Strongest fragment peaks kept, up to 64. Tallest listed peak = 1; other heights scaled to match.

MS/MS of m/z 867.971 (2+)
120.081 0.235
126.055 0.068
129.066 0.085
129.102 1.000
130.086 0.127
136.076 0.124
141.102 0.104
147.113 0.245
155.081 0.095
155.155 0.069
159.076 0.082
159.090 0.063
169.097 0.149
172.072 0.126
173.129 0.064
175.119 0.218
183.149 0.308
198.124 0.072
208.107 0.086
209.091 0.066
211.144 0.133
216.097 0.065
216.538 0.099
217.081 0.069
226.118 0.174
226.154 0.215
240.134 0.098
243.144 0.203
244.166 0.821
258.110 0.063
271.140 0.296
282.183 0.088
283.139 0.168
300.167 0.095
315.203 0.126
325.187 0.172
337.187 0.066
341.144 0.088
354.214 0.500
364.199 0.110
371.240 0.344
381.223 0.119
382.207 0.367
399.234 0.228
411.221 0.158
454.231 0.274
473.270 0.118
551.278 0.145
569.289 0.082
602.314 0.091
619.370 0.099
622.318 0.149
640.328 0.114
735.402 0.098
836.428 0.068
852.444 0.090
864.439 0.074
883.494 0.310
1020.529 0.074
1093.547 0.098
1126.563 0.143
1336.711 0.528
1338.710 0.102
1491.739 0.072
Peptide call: KNGVPINEPAIESAAPK 99%
Calculated monoisotopic mass: 1733.9312 Da
Share of listed intensity explained: 63%
Cleavages seen: 10 of 16
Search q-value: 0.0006
Observed mass: 1733.927 Da
Identified fragments:
120.081 0.235 (?)
126.055 0.068 (?)
129.066 0.085 (?)
129.102 1.000 (y1-H2O)
130.086 0.127 (y1-NH3)
136.076 0.124 (?)
141.102 0.104 (?)
147.113 0.245 (y1)
155.081 0.095 (?)
155.155 0.069 (?)
159.076 0.082 (?)
159.090 0.063 (?)
169.097 0.149 (?)
172.072 0.126 (?)
173.129 0.064 (?)
175.119 0.218 (?)
183.149 0.308 (?)
198.124 0.072 (?)
208.107 0.086 (?)
209.091 0.066 (?)
211.144 0.133 (?)
216.097 0.065 (?)
216.538 0.099 (?)
217.081 0.069 (?)
226.118 0.174 (b2-NH3)
226.154 0.215 (y2-H2O)
240.134 0.098 (int(AAP))
243.144 0.203 (b2)
244.166 0.821 (y2)
258.110 0.063 (?)
271.140 0.296 (int(NGV))
282.183 0.088 (int(PAI))
283.139 0.168 (b3-NH3)
300.167 0.095 (b3)
315.203 0.126 (y3)
325.187 0.172 (int(PIN))
337.187 0.066 (?)
341.144 0.088 (int(NEP))
354.214 0.500 (?)
364.199 0.110 (?)
371.240 0.344 (a4)
381.223 0.119 (b4-H2O)
382.207 0.367 (b4-NH3)
399.234 0.228 (b4)
411.221 0.158 (int(EPAI))
454.231 0.274 (int(PINE))
473.270 0.118 (y5)
551.278 0.145 (int(PINEP))
569.289 0.082 (int(PAIESA))
602.314 0.091 (y6)
619.370 0.099 (?)
622.318 0.149 (int(PINEPA))
640.328 0.114 (?)
735.402 0.098 (?)
836.428 0.068 (?)
852.444 0.090 (?)
864.439 0.074 (?)
883.494 0.310 (y9)
1020.529 0.074 (?)
1093.547 0.098 (?)
1126.563 0.143 (y11)
1336.711 0.528 (y13)
1338.710 0.102 (?)
1491.739 0.072 (?)

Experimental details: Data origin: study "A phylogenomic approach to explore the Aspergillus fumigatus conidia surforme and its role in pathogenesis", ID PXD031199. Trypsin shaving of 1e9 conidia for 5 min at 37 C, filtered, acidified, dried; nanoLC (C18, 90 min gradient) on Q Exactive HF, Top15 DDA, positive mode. The sample: material: conidial surface peptides (trypsin shaving); medium: potato dextrose agar. Proteins were digested with trypsin. Instrument used: Q Exactive HF.